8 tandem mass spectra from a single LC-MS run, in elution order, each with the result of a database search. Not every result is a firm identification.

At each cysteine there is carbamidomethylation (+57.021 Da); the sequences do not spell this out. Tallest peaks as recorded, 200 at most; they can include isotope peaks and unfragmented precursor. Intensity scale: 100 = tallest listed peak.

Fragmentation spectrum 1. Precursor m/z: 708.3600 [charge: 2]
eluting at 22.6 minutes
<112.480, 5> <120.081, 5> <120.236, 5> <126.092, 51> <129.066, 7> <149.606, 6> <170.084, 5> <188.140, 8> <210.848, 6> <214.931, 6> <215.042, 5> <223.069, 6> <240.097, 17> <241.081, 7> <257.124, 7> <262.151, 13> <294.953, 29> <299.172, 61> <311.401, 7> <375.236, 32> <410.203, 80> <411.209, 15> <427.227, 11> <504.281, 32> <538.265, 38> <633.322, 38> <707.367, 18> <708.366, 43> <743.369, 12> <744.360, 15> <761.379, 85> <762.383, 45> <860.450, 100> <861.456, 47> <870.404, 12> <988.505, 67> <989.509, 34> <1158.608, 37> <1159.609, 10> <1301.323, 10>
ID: EQK[Acetyl]QVQEEISR
Chance of being right: 75%
Runners-up: [Acetyl]-EQKQVQEEISR (prob. 25%)
The fragments leave the site open.
Ion assignments (top candidate):
imm. K(ac)-17: 126.092
b2-18: 240.097
b2-17: 241.081
y2: 262.151
QK[Acetyl] internal: 299.172
y3: 375.236
b3-18: 410.203
b3-18 13C: 411.209
y4: 504.281
b4-18: 538.265
y5: 633.322
precursor^2+: 708.366
y6-18: 743.369
y6-17: 744.360
y6: 761.379
y6 13C: 762.383
y7: 860.450
y7 13C: 861.456
y8: 988.505
y8 13C: 989.509
y9: 1158.608
y9 13C: 1159.609

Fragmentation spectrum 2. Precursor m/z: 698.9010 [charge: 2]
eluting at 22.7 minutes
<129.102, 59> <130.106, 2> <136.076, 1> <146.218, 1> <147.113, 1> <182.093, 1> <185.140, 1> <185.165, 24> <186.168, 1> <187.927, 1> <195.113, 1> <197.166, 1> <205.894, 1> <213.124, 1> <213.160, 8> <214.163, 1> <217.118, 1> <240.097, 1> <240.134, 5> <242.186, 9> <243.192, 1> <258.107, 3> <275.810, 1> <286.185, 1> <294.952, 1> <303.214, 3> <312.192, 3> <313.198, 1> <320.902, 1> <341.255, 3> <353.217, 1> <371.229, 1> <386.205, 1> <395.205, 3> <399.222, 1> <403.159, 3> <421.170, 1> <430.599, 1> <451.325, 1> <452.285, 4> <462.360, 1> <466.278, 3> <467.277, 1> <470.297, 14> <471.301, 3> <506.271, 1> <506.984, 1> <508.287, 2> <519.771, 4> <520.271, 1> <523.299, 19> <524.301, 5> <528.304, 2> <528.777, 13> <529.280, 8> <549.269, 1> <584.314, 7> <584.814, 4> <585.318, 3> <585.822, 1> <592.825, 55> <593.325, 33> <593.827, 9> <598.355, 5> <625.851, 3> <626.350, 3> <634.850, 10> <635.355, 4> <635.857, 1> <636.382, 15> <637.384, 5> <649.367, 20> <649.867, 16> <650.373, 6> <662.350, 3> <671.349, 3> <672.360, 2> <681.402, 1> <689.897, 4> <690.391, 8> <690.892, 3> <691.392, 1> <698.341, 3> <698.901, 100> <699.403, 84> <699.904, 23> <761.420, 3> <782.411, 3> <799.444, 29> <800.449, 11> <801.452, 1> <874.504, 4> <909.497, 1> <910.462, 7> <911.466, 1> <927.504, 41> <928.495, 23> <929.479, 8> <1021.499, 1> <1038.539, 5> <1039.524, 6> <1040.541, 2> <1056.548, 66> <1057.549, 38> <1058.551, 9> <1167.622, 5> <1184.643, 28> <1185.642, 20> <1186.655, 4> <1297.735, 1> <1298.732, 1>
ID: VLKEQYLGYRK
Chance of being right: 99%
Ion assignments:
y1-18: 129.102
y1-18 13C: 130.106
imm. Y: 136.076
y1: 147.113
a2: 185.165
a2 13C: 186.168
b2: 213.160
b2 13C: 214.163
EQ-18 internal: 240.097
LK internal: 242.186
LK internal 13C: 243.192
EQ internal: 258.107
y2-17: 286.185
y2: 303.214
b3: 341.255
LKE-18 internal: 353.217
LKE internal: 371.229
KEQ internal: 386.205
EQY-18 internal: 403.159
EQY internal: 421.170
b4-18: 452.285
y3: 466.278
y3 13C: 467.277
b4: 470.297
b4 13C: 471.301
y4-17: 506.271
y8-18^2+: 519.771
y8-18^2+ 13C: 520.271
y4: 523.299
y4 13C: 524.301
y8^2+: 528.777
y8^2+ 13C: 529.280
KEQY internal: 549.269
y9-17^2+: 584.314
y9-17^2+ 13C: 584.814
y9-17^2+ 13C2: 585.318
y9-17^2+ 13C3: 585.822
y9^2+: 592.825
y9^2+ 13C: 593.325
y9^2+ 13C2: 593.827
b5: 598.355
b10^2+: 625.851
b10^2+ 13C: 626.350
y5: 636.382
y5 13C: 637.384
y10^2+: 649.367
y10^2+ 13C: 649.867
y10^2+ 13C2: 650.373
precursor-18^2+: 689.897
precursor-17^2+: 690.391
precursor-17^2+ 13C: 690.892
precursor-17^2+ 13C2: 691.392
precursor^2+: 698.901
precursor^2+ 13C: 699.403
precursor^2+ 13C2: 699.904
b6: 761.420
y6: 799.444
y6 13C: 800.449
y6 13C2: 801.452
b7: 874.504
y7: 927.504
y8-18: 1038.539
y8-17: 1039.524
y8: 1056.548
y8 13C: 1057.549
y8 13C2: 1058.551
y9-17: 1167.622
y9: 1184.643
y9 13C: 1185.642
y9 13C2: 1186.655
y10: 1297.735
y10 13C: 1298.732

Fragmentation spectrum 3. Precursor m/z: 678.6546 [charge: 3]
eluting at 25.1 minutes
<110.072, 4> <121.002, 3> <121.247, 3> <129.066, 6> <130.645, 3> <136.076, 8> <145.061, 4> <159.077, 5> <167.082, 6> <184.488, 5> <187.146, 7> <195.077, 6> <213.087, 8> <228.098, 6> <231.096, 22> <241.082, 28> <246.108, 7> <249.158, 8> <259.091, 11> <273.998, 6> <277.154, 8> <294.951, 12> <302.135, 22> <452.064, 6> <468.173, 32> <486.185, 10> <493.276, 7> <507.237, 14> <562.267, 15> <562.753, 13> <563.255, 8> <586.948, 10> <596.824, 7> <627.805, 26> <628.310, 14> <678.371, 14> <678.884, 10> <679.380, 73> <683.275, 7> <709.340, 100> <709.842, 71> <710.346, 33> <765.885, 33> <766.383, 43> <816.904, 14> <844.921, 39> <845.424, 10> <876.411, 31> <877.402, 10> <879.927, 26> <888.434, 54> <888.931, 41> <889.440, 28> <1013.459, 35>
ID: EQ[Deamidated]SGTIYLQHADEEREK
Chance of being right: 90%
Ion assignments:
imm. H: 110.072
imm. Y: 136.076
SG internal: 145.061
GT internal: 159.077
SGT-18 internal: 228.098
a2: 231.096
b2-18: 241.082
SGT internal: 246.108
IY-28 internal: 249.158
b2: 259.091
IY internal: 277.154
b5-18: 486.185
y8^2+: 507.237
y9-18^2+: 562.267
y9-17^2+: 562.753
y9-17^2+ 13C: 563.255
y10^2+: 627.805
y10^2+ 13C: 628.310
y11^2+: 709.340
y11^2+ 13C: 709.842
y11^2+ 13C2: 710.346
y12^2+: 765.885
y12^2+ 13C: 766.383
y14^2+: 844.921
y14^2+ 13C: 845.424
y7: 876.411
y15-17^2+: 879.927
y15^2+: 888.434
y15^2+ 13C: 888.931
y15^2+ 13C2: 889.440
y8: 1013.459

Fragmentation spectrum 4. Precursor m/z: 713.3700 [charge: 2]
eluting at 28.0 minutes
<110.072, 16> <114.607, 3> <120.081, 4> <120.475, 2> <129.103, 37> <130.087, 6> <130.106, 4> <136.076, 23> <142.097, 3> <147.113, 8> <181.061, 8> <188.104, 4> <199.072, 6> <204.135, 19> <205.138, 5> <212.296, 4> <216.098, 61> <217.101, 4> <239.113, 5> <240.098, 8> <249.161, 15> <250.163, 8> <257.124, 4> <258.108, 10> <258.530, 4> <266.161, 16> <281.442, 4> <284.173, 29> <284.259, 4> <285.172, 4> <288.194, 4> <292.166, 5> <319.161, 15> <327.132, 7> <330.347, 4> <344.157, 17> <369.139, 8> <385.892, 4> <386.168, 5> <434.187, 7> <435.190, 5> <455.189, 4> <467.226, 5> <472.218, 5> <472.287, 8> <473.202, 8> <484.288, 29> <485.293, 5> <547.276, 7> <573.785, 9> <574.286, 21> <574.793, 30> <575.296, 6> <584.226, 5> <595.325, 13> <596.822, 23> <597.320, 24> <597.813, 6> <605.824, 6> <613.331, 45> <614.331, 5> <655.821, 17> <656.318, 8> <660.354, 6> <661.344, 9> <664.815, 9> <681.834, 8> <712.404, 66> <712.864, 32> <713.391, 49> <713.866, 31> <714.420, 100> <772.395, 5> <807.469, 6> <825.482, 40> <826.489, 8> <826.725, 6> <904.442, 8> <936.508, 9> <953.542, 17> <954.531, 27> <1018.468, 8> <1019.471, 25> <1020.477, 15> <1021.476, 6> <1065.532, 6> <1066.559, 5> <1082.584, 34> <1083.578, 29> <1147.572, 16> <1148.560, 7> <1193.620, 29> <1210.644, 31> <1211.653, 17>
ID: SQQQ[Deamidated]QLVESLHK
Chance of being right: 85%
Runners-up: SQQQQ[Deamidated]LVESLHK (prob. 15%)
The fragments leave the site open.
Ion assignments (top candidate):
imm. H: 110.072
y1-18: 129.103
y1-17: 130.087
y1-18 13C: 130.106
y1: 147.113
a2: 188.104
b2-17: 199.072
b2: 216.098
b2 13C: 217.101
QQ internal: 257.124
QQ[Deamidated] internal: 258.108
y2-18: 266.161
y2: 284.173
b3-17: 327.132
b3: 344.157
QQQ[Deamidated] internal: 386.168
b4-18: 455.189
ESLH internal: 467.226
b4: 473.202
y4: 484.288
y4 13C: 485.293
b5-17: 584.226
y5-18: 595.325
y10-18^2+: 596.822
y10-18^2+ 13C: 597.320
y10^2+: 605.824
y5: 613.331
y5 13C: 614.331
y11-17^2+: 661.344
y7-18: 807.469
y7: 825.482
y7 13C: 826.489
y8-17: 936.508
y8: 953.542
y9: 1082.584
y10-17: 1193.620
y10: 1210.644
y10 13C: 1211.653

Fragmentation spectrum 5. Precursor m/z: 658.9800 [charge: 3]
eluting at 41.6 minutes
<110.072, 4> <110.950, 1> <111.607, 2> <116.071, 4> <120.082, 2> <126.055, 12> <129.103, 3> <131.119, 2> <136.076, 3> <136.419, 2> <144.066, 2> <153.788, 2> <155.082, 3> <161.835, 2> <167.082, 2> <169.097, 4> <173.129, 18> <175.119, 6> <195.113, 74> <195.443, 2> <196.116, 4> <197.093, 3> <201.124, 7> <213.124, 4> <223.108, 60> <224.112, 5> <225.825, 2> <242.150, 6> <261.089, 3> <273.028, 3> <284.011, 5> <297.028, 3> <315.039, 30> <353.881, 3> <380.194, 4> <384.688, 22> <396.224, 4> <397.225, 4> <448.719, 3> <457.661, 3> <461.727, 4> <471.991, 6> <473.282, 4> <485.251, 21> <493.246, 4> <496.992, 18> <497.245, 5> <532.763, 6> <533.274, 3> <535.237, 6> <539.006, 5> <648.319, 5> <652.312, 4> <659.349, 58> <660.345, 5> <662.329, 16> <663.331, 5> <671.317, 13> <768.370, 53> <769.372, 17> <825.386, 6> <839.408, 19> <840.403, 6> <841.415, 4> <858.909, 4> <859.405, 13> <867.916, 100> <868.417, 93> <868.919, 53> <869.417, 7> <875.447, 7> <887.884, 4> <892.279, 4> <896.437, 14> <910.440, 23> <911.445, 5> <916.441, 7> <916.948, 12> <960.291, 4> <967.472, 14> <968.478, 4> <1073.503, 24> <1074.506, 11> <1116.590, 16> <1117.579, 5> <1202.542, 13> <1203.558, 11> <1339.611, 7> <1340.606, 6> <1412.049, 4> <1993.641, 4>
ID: [Acetyl]-TPPGLQHEYAAPADYFR
Chance of being right: 90%
Ion assignments:
imm. H: 110.072
a1: 116.071
imm. F: 120.082
imm. Y: 136.076
b1: 144.066
PG internal: 155.082
AP internal: 169.097
y1: 175.119
PP internal: 195.113
PP internal 13C: 196.116
a2: 213.124
b2-18: 223.108
b2-18 13C: 224.112
LQ internal: 242.150
y6^2+: 384.688
PGLQ internal: 396.224
y3: 485.251
PGLQHE internal: 662.329
PGLQHE internal 13C: 663.331
y5: 671.317
y6: 768.370
y6 13C: 769.372
y7: 839.408
y7 13C: 840.403
y15-18^2+: 858.909
y15-17^2+: 859.405
y15^2+: 867.916
y15^2+ 13C: 868.417
y15^2+ 13C2: 868.919
y15^2+ 13C3: 869.417
y8: 910.440
y8 13C: 911.445
y16^2+: 916.441
y16^2+ 13C: 916.948
y9: 1073.503
y9 13C: 1074.506
y10: 1202.542
y11: 1339.611
y11 13C: 1340.606

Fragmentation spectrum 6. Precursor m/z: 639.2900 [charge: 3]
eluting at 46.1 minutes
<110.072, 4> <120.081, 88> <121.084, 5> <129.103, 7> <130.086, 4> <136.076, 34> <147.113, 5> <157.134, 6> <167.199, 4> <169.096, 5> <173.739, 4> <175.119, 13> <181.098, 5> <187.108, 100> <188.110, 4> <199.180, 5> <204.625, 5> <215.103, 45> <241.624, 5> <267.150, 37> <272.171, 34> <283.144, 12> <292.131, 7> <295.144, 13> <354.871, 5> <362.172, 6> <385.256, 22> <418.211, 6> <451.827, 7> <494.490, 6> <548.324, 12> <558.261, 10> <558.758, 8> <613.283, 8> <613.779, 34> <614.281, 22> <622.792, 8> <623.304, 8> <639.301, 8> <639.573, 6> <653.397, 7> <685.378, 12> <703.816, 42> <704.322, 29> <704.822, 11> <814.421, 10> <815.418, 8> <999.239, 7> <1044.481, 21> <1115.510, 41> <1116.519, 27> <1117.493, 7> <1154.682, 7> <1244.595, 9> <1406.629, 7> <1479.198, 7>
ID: DVFFYQADDEHYIPR at M+1
Chance of being right: 70%
Runners-up: DVFFYQ[Deamidated]ADDEHYIPR (prob. 20%)
The 1 Da shift has two readings: isotope or deamidation.
Ion assignments (top candidate):
imm. H: 110.072
imm. F: 120.081
imm. F 13C: 121.084
imm. Y: 136.076
y1: 175.119
a2: 187.108
a2 13C: 188.110
b2: 215.103
FF-28 internal: 267.150
y2: 272.171
YQ internal: 292.131
FF internal: 295.144
b3: 362.172
y3: 385.256
y4: 548.324
y9^2+: 558.261
y9^2+ 13C: 558.758
y10-18^2+: 613.283
y10-17^2+: 613.779
y10-17^2+ 13C: 614.281
y5: 685.378
y11^2+: 703.816
y11^2+ 13C: 704.322
y11^2+ 13C2: 704.822
y6: 814.421
y6 13C: 815.418
y8: 1044.481
y9: 1115.510
y9 13C: 1116.519
y11: 1406.629

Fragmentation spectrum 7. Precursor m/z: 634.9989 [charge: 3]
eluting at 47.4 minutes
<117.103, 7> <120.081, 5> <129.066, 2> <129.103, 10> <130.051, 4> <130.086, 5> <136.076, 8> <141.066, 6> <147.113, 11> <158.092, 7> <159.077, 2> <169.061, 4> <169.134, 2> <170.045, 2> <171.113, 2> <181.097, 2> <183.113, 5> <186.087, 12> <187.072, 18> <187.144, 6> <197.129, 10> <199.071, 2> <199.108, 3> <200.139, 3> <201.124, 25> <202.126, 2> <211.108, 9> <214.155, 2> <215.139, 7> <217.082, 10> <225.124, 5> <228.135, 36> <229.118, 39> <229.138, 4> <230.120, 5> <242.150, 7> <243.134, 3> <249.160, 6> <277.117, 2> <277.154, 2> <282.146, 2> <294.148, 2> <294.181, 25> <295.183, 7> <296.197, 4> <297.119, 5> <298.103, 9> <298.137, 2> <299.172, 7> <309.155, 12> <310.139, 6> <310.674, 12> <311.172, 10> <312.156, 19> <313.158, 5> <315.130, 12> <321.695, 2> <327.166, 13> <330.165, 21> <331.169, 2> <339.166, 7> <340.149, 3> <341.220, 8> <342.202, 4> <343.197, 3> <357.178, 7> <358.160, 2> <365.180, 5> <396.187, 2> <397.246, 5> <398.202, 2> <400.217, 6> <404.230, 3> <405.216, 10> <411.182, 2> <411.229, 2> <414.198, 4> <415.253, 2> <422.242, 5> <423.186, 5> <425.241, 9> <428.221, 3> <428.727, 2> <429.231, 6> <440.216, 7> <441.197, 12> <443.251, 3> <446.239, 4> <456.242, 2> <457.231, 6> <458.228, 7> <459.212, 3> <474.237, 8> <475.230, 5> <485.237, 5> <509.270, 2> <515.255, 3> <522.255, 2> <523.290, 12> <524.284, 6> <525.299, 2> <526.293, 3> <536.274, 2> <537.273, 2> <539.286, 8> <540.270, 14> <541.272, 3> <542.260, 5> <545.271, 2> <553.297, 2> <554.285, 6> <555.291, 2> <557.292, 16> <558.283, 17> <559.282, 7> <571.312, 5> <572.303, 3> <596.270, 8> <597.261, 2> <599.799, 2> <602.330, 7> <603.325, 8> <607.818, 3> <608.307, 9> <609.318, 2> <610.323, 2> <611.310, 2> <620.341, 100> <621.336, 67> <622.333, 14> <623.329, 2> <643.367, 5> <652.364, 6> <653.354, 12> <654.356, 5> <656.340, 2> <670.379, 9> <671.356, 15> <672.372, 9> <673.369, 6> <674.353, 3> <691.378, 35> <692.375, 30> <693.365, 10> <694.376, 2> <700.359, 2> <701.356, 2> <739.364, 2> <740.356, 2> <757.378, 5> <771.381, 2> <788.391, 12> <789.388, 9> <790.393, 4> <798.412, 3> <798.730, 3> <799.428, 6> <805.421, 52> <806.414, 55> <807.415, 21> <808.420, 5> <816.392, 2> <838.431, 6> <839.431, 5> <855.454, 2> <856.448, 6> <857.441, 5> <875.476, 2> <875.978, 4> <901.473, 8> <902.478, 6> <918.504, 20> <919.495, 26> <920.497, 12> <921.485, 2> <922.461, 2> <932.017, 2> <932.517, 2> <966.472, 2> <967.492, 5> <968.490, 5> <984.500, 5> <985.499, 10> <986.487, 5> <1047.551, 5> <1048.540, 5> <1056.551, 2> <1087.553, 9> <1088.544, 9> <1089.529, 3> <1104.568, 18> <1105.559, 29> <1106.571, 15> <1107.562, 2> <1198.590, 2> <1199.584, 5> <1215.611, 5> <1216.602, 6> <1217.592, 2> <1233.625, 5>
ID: VQLDTIQ[Deamidated]GELNAPTQFK
Chance of being right: 70%
Runners-up: VQ[Deamidated]LDTIQGELNAPTQFK (prob. 20%); VQLDTIQGELN[Deamidated]APTQFK (prob. 5%)
The fragments leave the site open.
Ion assignments (top candidate):
imm. F: 120.081
y1-18: 129.103
y1-17: 130.086
y1: 147.113
NA-28 internal: 158.092
Q[Deamidated]G-28 internal: 159.077
PT-28 internal: 171.113
PT-18 internal: 181.097
NA internal: 186.087
Q[Deamidated]G internal: 187.072
TI-28 internal: 187.144
TI-18 internal: 197.129
DT-18 internal: 199.071
PT internal: 199.108
a2: 200.139
LD-28 internal: 201.124
LD-28 internal 13C: 202.126
b2-17: 211.108
QL-28 internal: 214.155
TI internal: 215.139
DT internal: 217.082
b2: 228.135
LD internal: 229.118
b2 13C: 229.138
LD internal 13C: 230.120
QL internal: 242.150
IQ[Deamidated] internal: 243.134
y2-17: 277.154
y2: 294.181
y2 13C: 295.183
LNA internal: 299.172
PTQ-18 internal: 309.155
y5^2+: 310.674
y5^2+ 13C: 311.172
LDT-18 internal: 312.156
LDT-18 internal 13C: 313.158
PTQ internal: 327.166
LDT internal: 330.165
LDT internal 13C: 331.169
b3: 341.220
QLD internal: 357.178
APTQ internal: 398.202
y3-18: 404.230
y3-17: 405.216
GELN internal: 414.198
y3: 422.242
LDTI internal: 443.251
b4: 456.242
QLDT internal: 458.228
DTIQ[Deamidated] internal: 459.212
PTQF internal: 474.237
y4: 523.290
y9^2+: 524.284
b5-18: 539.286
b5-17: 540.270
b5-17 13C: 541.272
b5: 557.292
y5-18: 602.330
y11-18^2+: 608.307
y5: 620.341
b6-18: 652.364
b6-17: 653.354
b6-17 13C: 654.356
b6: 670.379
y6-17: 674.353
y6: 691.378
y7-17: 788.391
y7-17 13C: 789.388
y7-17 13C2: 790.393
b7: 799.428
y7: 805.421
y15^2+: 838.431
b8: 856.448
y8-17: 901.473
y8-17 13C: 902.478
y8: 918.504
b9: 985.499
y9: 1047.551
y10-17: 1087.553
y10: 1104.568
y11-18: 1215.611
y11-17: 1216.602
y11: 1233.625

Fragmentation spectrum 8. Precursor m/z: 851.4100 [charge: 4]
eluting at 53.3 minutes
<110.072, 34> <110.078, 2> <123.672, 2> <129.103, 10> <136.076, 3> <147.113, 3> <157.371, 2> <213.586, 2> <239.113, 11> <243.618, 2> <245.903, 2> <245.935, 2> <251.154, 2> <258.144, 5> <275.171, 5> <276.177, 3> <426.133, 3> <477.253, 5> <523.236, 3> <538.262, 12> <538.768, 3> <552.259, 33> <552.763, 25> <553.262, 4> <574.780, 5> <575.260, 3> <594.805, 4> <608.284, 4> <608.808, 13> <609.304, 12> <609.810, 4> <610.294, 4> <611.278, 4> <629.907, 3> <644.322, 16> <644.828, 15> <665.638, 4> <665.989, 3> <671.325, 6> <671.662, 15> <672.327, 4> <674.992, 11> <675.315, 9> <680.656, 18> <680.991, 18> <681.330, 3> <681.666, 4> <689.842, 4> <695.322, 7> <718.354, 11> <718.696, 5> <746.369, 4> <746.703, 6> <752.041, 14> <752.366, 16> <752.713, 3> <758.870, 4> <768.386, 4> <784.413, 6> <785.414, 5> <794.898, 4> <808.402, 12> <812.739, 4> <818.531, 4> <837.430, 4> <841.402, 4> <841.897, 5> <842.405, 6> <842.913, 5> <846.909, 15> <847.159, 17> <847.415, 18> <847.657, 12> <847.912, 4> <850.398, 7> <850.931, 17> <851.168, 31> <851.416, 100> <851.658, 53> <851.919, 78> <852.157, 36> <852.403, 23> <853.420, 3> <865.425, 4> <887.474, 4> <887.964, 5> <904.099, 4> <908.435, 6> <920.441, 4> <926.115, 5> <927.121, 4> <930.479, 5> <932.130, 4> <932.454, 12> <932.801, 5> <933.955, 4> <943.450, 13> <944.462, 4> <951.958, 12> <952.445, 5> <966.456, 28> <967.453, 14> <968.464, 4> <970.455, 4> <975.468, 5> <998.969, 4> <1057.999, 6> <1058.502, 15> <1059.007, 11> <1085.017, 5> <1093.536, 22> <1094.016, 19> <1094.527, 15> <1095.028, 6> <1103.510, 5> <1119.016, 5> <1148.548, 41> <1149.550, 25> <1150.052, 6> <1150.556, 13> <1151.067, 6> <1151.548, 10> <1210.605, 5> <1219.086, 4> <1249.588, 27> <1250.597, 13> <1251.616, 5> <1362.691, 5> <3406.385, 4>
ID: [Gln->pyro-Glu]-QQIEELENHLATQANNSHITPQDLSMAMQK
Chance of being right: 99%
Ion assignments:
imm. H: 110.072
y1-18: 129.103
y1: 147.113
y2-17: 258.144
y2: 275.171
y4: 477.253
y10^2+: 574.780
y5: 608.284
b5: 611.278
y6: 695.322
b20^3+: 752.366
b14^2+: 794.898
y7: 808.402
y22^3+: 812.739
y15-18^2+: 841.897
y15-18^2+ 13C: 842.405
y15-18^2+ 13C2: 842.913
precursor-18^4+: 846.909
precursor-17^4+: 847.159
precursor-17^4+ 13C: 847.415
b25^3+: 932.454
y17^2+: 943.450
b17^2+: 952.445
y18-17^2+: 998.969
y19^2+: 1057.999
y19^2+ 13C: 1058.502
y19^2+ 13C2: 1059.007
y20-17^2+: 1085.017
y20^2+: 1093.536
b20-18^2+: 1119.016
y10: 1148.548
y10 13C: 1149.550
y10 13C2: 1150.556
y11: 1249.588
y11 13C: 1250.597
y12: 1362.691

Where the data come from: Material from Homo sapiens was analysed. Proteolytic enzyme: trypsin. Ion dissociation was performed by HCD.